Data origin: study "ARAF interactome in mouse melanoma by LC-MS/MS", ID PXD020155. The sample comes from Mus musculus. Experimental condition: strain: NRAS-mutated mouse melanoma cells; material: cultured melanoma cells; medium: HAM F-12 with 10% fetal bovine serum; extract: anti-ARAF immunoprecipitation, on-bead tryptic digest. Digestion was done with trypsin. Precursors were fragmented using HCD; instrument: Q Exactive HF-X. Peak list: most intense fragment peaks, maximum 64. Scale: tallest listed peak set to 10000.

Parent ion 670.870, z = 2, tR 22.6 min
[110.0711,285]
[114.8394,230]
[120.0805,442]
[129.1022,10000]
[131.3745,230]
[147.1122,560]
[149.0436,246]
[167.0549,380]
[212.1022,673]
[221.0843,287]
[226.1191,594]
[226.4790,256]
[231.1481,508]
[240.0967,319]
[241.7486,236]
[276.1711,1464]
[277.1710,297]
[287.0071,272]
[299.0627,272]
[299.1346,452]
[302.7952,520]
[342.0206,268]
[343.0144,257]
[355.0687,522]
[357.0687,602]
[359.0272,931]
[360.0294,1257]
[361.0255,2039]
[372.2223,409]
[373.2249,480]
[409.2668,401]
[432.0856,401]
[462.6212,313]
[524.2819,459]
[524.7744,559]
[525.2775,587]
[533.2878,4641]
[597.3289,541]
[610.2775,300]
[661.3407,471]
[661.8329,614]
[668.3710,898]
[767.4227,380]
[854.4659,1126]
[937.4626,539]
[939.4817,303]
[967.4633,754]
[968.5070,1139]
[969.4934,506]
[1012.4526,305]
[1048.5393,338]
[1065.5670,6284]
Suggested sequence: FKPNSVTYRTK
Chance of being right: 0.99
Alternatives: none in contention
Modifications: none | Chemical formula: C61H97N17O17 | Matched intensity: 66% | Backbone bonds with an ion: 7 of 10 | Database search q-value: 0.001 | Neutral mass: 1339.725 Da | Residues the ladder does not order: S5-V6, T7-Y8, R9-T10
Explained peaks:
147.1122 y1
668.3710 y5
854.4659 y7
968.5070 y8
1065.5670 y9
533.2878 y9^2
597.3289 y10^2
276.1711 b2
373.2249 b3
937.4626 b8
129.1022 y1-H2O
1048.5393 y9-NH3
524.2819 y9-H2O^2
524.7744 y9-NH3^2
212.1022 internal PN
299.1346 internal PNS
120.0805 Imm-F
525.2775 y9-NH3^2 M+1